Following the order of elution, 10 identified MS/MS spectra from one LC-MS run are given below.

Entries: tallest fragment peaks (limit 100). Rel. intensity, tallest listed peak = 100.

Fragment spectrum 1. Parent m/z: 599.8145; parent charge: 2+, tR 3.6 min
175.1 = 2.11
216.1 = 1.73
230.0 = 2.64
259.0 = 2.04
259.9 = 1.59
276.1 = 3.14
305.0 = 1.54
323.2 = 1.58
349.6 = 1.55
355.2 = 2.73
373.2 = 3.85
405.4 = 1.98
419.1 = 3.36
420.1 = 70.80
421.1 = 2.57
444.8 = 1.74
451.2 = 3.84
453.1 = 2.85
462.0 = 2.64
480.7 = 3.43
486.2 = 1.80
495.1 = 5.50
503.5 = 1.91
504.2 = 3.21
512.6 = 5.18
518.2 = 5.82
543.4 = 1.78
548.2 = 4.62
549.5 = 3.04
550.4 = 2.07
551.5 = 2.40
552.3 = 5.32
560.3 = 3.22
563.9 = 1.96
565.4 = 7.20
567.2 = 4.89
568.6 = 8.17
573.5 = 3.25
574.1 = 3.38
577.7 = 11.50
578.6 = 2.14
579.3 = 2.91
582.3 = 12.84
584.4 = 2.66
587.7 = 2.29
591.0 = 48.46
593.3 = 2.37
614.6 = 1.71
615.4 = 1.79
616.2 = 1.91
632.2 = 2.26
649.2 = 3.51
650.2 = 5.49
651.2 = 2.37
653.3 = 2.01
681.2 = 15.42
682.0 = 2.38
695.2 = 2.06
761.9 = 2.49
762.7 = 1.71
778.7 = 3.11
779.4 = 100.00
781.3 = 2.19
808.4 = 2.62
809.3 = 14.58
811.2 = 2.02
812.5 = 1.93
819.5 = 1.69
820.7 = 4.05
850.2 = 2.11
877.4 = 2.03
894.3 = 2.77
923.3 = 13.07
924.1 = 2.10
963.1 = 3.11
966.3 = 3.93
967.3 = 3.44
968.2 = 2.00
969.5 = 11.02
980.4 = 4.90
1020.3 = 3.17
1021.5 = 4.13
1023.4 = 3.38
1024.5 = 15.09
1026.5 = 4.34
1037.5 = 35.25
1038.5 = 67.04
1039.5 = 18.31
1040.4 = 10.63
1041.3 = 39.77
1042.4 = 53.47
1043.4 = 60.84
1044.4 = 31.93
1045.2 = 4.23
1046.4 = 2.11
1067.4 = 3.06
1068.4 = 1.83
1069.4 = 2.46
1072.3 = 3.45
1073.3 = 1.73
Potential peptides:
- [+304.2054]-DFNQNTR (90%)
Precursor mass error: +8.3 ppm
Fragment ions: 175.1 = y(1); 276.1 = y(2); 518.2 = y(4); 632.2 = y(5); 779.4 = y(6); 420.1 = b(1); 567.2 = b(2); 681.2 = b(3); 809.3 = b(4); 923.3 = b(5); 1024.5 = b(6); 373.2 = y(3)-NH3; 653.3 = a(3); 781.3 = a(4); 591.0 = p-H2O++; 421.1 = b(1) isotope

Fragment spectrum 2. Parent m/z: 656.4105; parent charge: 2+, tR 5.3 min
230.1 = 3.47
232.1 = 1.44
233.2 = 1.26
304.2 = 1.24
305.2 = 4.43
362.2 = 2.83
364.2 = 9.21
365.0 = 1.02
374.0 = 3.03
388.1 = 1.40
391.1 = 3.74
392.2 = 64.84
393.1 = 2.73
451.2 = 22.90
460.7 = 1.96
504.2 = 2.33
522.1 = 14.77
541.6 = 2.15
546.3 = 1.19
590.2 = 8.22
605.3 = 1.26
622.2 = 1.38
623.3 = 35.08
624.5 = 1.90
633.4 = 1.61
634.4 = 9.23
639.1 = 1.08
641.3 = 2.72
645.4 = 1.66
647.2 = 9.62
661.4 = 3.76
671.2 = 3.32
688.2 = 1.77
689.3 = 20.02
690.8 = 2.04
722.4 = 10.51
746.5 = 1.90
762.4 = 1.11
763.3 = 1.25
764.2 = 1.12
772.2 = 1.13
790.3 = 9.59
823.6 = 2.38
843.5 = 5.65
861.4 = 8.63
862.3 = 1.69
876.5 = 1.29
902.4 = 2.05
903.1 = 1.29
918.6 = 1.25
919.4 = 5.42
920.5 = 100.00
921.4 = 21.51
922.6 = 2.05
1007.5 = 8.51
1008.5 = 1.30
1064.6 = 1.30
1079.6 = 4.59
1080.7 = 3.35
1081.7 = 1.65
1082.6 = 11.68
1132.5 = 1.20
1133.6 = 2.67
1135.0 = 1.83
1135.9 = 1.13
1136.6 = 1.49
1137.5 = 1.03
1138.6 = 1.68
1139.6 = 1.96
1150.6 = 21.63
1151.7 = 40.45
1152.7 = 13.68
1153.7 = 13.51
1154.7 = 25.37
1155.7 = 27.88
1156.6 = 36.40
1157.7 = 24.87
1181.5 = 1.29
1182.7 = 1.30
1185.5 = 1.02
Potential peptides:
- [+304.2054]-SPTVTAK[+304.2054] (99%)
Precursor mass error: +3.4 ppm
Fragment ions: 451.2 = y(1); 522.1 = y(2); 623.3 = y(3); 722.4 = y(4); 920.5 = y(6); 392.2 = b(1); 590.2 = b(3); 689.3 = b(4); 790.3 = b(5); 861.4 = b(6); 504.2 = y(2)-H2O; 902.4 = y(6)-H2O; 671.2 = b(4)-H2O; 843.5 = b(6)-H2O; 364.2 = a(1); 661.4 = a(4); 647.2 = p-H2O++; 393.1 = b(1) isotope; 862.3 = b(6) isotope; 921.4 = y(6) isotope

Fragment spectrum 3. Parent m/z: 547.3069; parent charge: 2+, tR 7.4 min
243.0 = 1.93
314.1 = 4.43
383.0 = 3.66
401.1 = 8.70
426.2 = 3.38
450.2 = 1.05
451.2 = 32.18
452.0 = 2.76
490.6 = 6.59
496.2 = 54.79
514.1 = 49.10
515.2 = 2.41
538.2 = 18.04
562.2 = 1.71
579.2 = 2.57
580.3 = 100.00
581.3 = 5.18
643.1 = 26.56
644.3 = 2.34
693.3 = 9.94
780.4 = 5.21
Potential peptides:
- [+42.0106]-AEASIEK[+304.2054] (99%)
Precursor mass error: +2.1 ppm
Fragment ions: 451.2 = y(1); 580.3 = y(2); 693.3 = y(3); 780.4 = y(4); 426.2 = y(5)++; 490.6 = y(6)++; 243.0 = b(2); 314.1 = b(3); 401.1 = b(4); 514.1 = b(5); 643.1 = b(6); 383.0 = b(4)-H2O; 496.2 = b(5)-H2O; 538.2 = p-H2O++; 515.2 = b(5) isotope; 581.3 = y(2) isotope; 644.3 = b(6) isotope

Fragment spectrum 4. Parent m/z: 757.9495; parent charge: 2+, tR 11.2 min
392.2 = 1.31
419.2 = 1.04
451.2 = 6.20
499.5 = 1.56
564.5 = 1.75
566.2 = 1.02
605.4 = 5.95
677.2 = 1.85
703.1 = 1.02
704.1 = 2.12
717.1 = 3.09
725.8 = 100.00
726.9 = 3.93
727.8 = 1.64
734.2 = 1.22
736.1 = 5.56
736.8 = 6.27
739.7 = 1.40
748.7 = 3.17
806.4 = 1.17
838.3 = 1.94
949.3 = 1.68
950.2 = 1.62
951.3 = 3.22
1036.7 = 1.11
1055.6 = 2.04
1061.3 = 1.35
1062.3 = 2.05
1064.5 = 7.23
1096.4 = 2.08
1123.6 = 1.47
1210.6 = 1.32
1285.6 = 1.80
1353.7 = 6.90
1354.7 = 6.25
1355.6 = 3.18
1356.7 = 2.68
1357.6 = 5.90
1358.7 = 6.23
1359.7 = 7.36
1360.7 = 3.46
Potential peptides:
- [+304.2054]-SSTEELIK[+304.2054] (90%)
Precursor mass error: +2.1 ppm
Fragment ions: 392.2 = b(1); 838.3 = b(5); 951.3 = b(6); 1064.5 = b(7)

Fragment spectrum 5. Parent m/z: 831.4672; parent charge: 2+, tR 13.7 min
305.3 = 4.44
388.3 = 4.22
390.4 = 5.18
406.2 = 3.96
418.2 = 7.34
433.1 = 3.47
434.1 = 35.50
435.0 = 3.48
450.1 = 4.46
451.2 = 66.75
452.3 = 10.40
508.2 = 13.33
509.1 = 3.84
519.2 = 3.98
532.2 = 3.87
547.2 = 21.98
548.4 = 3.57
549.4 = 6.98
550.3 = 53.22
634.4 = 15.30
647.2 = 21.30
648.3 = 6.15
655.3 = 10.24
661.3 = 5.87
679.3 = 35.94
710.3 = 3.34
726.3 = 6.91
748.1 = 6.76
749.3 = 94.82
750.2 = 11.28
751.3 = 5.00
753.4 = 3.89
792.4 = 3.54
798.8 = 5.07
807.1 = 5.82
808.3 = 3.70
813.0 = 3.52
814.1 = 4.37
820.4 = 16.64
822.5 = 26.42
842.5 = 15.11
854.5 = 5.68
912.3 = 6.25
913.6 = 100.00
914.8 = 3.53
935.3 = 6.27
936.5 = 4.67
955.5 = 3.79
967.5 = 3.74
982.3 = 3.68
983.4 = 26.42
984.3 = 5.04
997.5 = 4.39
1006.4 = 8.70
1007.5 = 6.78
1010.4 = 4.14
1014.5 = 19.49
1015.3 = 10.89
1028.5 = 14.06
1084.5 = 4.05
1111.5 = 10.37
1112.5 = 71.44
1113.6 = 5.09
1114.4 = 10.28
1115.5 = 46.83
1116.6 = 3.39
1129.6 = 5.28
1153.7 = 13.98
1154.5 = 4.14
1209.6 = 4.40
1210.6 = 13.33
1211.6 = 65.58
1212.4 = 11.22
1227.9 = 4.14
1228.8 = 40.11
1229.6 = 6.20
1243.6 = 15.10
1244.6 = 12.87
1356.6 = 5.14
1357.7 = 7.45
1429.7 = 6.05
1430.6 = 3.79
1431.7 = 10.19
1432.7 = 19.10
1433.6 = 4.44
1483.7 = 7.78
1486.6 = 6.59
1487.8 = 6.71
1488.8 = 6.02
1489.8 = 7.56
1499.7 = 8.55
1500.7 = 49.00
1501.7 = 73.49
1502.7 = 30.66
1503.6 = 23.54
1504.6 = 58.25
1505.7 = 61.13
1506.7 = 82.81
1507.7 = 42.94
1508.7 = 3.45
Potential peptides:
- [+304.2054]-EISDAYEVK[+304.2054] (99%)
Precursor mass error: +3.9 ppm
Fragment ions: 451.2 = y(1); 550.3 = y(2); 679.3 = y(3); 842.5 = y(4); 913.6 = y(5); 1028.5 = y(6); 1115.5 = y(7); 1228.8 = y(8); 434.1 = b(1); 547.2 = b(2); 634.4 = b(3); 749.3 = b(4); 820.4 = b(5); 983.4 = b(6); 1112.5 = b(7); 1211.6 = b(8); 433.1 = y(1)-H2O; 661.3 = y(3)-H2O; 1010.4 = y(6)-H2O; 1210.6 = y(8)-H2O; 406.2 = a(1); 792.4 = a(5); 955.5 = a(6); 822.5 = p-H2O++; 435.0 = b(1) isotope; 452.3 = y(1) isotope; 548.4 = b(2) isotope; 750.2 = b(4) isotope; 984.3 = b(6) isotope; 1113.6 = b(7) isotope; 1116.6 = y(7) isotope; 1212.4 = b(8) isotope; 1229.6 = y(8) isotope

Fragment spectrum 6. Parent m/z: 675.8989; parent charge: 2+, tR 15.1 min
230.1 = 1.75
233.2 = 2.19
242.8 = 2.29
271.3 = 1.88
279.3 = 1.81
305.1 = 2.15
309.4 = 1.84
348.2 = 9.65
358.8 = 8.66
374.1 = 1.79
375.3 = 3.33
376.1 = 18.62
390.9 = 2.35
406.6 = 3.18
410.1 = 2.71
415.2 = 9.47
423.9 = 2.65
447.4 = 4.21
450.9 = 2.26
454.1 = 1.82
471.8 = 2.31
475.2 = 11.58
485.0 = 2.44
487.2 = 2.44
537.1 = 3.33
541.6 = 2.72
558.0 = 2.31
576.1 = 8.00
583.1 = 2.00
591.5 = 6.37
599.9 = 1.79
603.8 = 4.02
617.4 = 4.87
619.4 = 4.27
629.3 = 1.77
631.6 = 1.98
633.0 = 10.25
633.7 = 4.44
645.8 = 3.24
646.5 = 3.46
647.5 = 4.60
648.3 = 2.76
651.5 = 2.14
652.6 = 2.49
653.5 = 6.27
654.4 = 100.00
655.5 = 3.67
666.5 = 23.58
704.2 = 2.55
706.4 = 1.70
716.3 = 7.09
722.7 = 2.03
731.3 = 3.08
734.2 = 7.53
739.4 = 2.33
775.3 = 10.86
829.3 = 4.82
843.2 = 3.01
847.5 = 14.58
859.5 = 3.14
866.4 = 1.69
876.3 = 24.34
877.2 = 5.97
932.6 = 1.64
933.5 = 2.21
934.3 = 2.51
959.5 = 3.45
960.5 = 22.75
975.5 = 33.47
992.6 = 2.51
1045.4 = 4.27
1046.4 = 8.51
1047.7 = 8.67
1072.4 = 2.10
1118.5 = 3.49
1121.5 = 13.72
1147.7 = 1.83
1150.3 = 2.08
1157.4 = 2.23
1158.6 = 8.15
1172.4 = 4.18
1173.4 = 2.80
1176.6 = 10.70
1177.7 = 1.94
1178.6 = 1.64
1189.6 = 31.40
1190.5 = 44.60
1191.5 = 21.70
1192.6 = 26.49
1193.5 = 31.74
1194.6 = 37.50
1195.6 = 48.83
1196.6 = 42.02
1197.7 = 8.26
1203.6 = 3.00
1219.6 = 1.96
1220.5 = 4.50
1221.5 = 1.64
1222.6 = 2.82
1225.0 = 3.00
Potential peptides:
- [+304.2054]-AVTASILSER (99%)
Precursor mass error: +0.8 ppm
Fragment ions: 617.4 = y(5); 704.2 = y(6); 775.3 = y(7); 876.3 = y(8); 975.5 = y(9); 376.1 = b(1); 475.2 = b(2); 734.2 = b(5); 847.5 = b(6); 960.5 = b(7); 1047.7 = b(8); 1176.6 = b(9); 487.2 = y(4)-NH3; 629.3 = b(4)-H2O; 716.3 = b(5)-H2O; 829.3 = b(6)-H2O; 1158.6 = b(9)-H2O; 348.2 = a(1); 619.4 = a(4); 877.2 = y(8) isotope; 1177.7 = b(9) isotope

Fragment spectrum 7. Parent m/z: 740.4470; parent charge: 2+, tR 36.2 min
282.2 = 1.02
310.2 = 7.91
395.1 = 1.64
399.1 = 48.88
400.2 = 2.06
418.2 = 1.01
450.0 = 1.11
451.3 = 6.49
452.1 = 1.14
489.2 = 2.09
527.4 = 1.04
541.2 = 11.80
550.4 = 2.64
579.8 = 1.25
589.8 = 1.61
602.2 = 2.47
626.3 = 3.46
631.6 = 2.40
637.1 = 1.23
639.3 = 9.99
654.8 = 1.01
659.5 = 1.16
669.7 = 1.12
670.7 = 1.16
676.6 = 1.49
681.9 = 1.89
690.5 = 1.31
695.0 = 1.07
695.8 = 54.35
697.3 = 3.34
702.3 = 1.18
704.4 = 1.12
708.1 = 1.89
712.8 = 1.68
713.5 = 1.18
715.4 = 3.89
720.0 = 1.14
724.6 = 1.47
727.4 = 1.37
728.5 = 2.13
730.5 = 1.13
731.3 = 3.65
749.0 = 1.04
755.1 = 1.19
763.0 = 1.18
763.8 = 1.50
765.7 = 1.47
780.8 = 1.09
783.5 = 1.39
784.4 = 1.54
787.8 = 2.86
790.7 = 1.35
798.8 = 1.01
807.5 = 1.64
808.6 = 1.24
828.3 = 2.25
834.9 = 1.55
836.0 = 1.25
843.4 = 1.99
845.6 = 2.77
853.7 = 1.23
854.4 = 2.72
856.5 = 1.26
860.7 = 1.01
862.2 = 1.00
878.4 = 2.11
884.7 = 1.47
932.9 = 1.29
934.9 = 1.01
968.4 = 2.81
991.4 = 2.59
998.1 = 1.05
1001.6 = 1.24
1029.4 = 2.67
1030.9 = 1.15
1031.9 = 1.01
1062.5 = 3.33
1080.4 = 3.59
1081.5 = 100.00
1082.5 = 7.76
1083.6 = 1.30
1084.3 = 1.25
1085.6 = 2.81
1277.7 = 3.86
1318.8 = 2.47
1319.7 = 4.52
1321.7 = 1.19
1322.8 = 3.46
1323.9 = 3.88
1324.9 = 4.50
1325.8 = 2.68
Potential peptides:
- [+304.2054]-LALGIALEGYR (90%)
Precursor mass error: +2.1 ppm
Fragment ions: 878.4 = y(8); 991.4 = y(9); 1062.5 = y(10); 489.2 = b(2); 1085.6 = b(8); 631.6 = a(4)

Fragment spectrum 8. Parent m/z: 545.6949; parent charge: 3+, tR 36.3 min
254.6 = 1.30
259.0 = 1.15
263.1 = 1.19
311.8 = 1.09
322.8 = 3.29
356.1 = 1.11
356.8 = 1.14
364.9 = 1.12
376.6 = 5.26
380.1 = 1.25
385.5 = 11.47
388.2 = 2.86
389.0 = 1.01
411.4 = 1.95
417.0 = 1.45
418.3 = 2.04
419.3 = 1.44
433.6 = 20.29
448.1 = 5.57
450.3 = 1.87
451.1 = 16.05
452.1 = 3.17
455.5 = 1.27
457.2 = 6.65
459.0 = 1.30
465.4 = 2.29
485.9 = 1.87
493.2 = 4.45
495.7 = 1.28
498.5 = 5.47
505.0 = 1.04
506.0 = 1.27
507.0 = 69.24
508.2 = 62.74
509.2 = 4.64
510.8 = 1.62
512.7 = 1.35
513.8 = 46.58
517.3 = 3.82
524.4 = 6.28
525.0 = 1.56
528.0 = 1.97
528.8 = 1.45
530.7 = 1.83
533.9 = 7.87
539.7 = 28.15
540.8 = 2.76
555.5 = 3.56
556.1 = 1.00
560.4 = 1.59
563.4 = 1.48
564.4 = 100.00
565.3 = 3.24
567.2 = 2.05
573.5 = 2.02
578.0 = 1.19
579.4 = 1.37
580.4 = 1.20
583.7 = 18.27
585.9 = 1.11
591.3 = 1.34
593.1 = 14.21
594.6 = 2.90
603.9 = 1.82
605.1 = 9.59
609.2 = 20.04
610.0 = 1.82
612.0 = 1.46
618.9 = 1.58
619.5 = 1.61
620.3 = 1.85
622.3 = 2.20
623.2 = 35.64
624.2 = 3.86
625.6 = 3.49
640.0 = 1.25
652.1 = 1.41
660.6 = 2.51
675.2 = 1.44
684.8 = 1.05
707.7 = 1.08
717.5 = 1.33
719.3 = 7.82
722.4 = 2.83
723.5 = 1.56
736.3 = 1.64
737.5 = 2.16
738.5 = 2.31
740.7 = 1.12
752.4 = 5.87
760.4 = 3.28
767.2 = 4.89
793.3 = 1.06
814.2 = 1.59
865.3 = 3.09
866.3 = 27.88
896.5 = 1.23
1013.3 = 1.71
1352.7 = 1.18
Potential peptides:
- [+304.2054]-VIPVTVLTGK[+304.2054] (99%)
Precursor mass error: +2.2 ppm
Fragment ions: 451.1 = y(1); 609.2 = y(3); 722.4 = y(4); 517.3 = b(2); 457.2 = b(6)++; 513.8 = b(7)++; 564.4 = b(8)++; 593.1 = b(9)++; 555.5 = b(8)-H2O++; 583.7 = b(9)-H2O++; 539.7 = p-H2O+++; 452.1 = y(1) isotope; 723.5 = y(4) isotope

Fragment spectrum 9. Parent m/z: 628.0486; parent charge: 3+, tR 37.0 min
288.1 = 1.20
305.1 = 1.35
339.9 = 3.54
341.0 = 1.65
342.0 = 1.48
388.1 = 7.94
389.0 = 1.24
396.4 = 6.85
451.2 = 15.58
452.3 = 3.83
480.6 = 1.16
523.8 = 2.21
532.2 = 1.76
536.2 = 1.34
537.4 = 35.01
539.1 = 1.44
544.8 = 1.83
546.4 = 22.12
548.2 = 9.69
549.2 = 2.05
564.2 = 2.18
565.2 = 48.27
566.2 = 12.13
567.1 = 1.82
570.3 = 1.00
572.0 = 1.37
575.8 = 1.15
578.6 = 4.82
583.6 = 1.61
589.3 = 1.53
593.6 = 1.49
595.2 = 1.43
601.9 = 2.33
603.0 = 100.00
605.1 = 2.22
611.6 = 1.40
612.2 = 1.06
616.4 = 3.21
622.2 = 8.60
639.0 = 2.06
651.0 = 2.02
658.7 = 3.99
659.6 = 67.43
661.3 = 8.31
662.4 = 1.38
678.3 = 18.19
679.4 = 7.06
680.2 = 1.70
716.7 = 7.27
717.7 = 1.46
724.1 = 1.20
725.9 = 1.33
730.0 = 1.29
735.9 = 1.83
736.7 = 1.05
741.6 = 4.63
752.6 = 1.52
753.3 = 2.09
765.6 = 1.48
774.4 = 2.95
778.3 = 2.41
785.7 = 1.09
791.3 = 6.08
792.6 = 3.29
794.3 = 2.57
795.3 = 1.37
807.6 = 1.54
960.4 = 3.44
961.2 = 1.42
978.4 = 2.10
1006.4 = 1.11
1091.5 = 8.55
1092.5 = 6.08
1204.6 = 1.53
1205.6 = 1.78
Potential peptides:
- [+304.2054]-FLNDPSIILNK[+304.2054] (99%)
Precursor mass error: +2.9 ppm
Fragment ions: 451.2 = y(1); 678.3 = y(3); 791.3 = y(4); 396.4 = y(4)++; 794.3 = b(4); 978.4 = b(6); 1091.5 = b(7); 546.4 = b(7)++; 603.0 = b(8)++; 548.2 = y(2)-NH3; 774.4 = y(4)-NH3; 960.4 = b(6)-H2O; 537.4 = b(7)-H2O++ or a(2); 565.2 = y(2) or b(2); 659.6 = y(9)++ or b(9)++; 661.3 = b(3)-H2O or y(3)-NH3; 622.2 = p-H2O+++; 549.2 = y(2)-NH3 isotope; 795.3 = b(4) isotope; 961.2 = b(6)-H2O isotope; 1092.5 = b(7) isotope

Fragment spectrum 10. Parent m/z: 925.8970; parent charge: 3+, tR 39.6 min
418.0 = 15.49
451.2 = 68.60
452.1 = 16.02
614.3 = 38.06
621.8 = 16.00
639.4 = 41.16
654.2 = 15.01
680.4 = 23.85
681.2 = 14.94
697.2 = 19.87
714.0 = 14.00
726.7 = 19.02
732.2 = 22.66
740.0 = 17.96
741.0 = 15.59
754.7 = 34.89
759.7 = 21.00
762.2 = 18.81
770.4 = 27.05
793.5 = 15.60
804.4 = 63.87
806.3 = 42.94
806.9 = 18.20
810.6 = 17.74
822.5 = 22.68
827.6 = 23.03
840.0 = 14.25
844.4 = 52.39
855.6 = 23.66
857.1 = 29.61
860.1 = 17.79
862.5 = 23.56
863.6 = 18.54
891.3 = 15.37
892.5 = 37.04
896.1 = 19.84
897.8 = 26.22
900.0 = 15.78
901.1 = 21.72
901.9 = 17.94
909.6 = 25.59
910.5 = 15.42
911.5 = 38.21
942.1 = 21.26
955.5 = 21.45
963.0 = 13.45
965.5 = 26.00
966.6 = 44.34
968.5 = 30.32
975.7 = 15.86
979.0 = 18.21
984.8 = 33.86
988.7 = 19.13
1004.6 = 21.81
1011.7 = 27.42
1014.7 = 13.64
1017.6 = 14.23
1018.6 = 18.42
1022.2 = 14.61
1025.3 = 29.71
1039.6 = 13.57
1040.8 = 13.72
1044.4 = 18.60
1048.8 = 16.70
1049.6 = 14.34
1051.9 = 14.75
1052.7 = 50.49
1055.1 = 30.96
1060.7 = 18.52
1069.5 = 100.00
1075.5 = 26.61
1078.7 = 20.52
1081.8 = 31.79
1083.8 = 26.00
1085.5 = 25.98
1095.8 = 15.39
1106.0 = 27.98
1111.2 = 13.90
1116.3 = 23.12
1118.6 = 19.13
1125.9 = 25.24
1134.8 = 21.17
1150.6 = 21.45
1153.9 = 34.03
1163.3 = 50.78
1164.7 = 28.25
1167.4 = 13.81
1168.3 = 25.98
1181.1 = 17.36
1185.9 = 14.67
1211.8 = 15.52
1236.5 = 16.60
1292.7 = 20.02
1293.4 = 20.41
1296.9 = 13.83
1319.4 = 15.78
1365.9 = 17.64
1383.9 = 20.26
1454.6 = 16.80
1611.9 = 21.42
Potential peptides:
- [+304.2054]-IITIVPLVNDLDPLDILYK[+304.2054] (90%)
Precursor mass error: +1.2 ppm
Fragment ions: 451.2 = y(1); 614.3 = y(2); 955.5 = y(5); 754.7 = y(10)++; 966.6 = y(14)++; 844.4 = b(5); 806.3 = b(12)++; 911.5 = b(14)++; 968.5 = b(15)++; 1025.3 = b(16)++; 1081.8 = b(17)++; 1163.3 = b(18)++; 822.5 = y(4)-H2O; 1153.9 = b(8) or b(18)-H2O++; 452.1 = y(1) isotope

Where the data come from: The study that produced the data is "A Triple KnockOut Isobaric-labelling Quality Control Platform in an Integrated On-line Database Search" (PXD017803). Sample source (organism): Saccharomyces cerevisiae. The enzyme used for digestion was trypsin. These are CID spectra. Expect fragment mass errors of up to 0.5 m/z.